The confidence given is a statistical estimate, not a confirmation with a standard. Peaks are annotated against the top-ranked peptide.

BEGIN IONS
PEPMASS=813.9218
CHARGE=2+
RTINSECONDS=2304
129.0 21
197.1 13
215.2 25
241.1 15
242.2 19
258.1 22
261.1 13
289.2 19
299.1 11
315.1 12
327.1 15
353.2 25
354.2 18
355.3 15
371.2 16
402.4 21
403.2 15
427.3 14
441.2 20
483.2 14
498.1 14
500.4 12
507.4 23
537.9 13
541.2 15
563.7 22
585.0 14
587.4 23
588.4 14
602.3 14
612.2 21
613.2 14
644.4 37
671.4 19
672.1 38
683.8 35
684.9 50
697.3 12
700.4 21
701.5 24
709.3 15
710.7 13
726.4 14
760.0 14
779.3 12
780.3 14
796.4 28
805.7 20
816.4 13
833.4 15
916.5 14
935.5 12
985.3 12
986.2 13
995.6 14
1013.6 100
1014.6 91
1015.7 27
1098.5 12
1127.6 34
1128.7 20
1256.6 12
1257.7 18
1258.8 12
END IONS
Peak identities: 289.2 [y3], 402.4 [y4], 587.4 [y6], 700.4 [y7], 916.5 [y9], 1013.6 [y10], 507.4 [y10^2], 1127.6 [y11], 1256.6 [y12], 371.2 [b3], 500.4 [b4], 129.0 [y1-H2O], 683.8 [y13-H2O^2], 353.2 [b3-H2O], 483.2 [b4-NH3], 215.2 [a2], 1128.7 [y11 M+1]
ID: EIQENPTDINAIAAK
Reliability: 0.98
Mods: none | Elemental formula: C69H115N19O26 | Monoisotopic mass: 1625.8261 Da | Precursor error: +1.8 ppm | Explained intensity: 33% | Cleavages seen: 8 of 14 | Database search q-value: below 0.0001 | Stretches of unproven order: E1-Q3, T7-D8, N10-A11, A13-K15

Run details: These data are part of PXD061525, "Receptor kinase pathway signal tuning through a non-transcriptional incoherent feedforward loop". Derived from Arabidopsis thaliana. Sample conditions: treatment: CLE45 peptide; material: roots; dose: 20 nM; time: 3 h treatment; extract: anti-GFP immunoprecipitate, gel lane 15-250 kDa. The peptides come from proteins digested with trypsin. The peptides were measured on Orbitrap Fusion. MS2 resolution: low (0.5 m/z tolerance).